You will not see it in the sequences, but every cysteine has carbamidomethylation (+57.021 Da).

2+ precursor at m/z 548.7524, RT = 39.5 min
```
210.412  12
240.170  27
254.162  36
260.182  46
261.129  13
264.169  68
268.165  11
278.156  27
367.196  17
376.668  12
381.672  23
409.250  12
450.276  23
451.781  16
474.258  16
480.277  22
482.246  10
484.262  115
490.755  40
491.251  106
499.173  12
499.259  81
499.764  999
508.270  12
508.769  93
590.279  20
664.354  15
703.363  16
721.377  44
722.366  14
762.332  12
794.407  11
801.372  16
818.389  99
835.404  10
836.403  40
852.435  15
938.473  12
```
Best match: R[+6.0201]DGWS[+79.9663]LDR[+6.0201]
Probability: 0.99
Not ruled out: none found
Theoretical neutral mass: 1095.4901 Da | Precursor error: +0.1 ppm | Intensity explained: 61% | Taxon: Homo sapiens | Residues the ladder does not order: R1-D2, L6-R8
Marked peaks:
- 409.25: y3 +LDR[+6.0201]
- 762.33: y5 +WS[+79.9663]
- 381.67: y5++
- 278.16: b2 +R[+6.0201]D
- 261.13: b4++ +GW
- 664.35: y5-H3PO4
- 721.38: y6-H3PO4
- 836.40: y7-H3PO4
- 590.28: b5-H3PO4
- 703.36: b6-H3PO4
- 818.39: b7-H3PO4
- 499.76: parent-H3PO4++

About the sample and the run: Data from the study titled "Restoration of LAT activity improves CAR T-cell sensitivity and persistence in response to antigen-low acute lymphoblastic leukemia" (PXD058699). Material from Homo sapiens was analysed. Sample conditions: strain: Jurkat (CD22BBz CAR clone) co-incubated with NALM6; material: cells; time: 15 min co-incubation; extract: phosphopeptides (TiO2 and Fe-NTA enrichment); fraction: high pH fraction 5. Proteins were proteolysed with trypsin. Acquired on Q Exactive HF-X with HCD.